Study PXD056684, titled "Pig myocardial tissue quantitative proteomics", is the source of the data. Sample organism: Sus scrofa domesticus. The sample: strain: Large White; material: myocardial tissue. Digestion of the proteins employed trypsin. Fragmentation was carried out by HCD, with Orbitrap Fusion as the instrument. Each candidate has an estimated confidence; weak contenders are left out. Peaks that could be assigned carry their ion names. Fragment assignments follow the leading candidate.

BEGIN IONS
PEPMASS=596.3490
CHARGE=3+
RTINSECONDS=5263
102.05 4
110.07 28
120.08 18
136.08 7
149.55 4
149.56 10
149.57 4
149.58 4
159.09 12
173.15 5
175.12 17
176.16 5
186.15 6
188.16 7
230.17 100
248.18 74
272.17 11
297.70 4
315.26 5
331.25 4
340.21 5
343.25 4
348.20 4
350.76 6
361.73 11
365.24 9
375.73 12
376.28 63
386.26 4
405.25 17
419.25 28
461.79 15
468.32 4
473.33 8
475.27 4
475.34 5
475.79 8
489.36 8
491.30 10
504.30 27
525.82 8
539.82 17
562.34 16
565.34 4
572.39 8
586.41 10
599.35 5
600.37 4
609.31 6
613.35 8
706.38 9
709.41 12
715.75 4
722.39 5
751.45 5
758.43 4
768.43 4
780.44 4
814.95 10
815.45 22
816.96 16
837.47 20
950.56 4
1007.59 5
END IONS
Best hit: no peptide assigned
Neutral mass: 1786.025 Da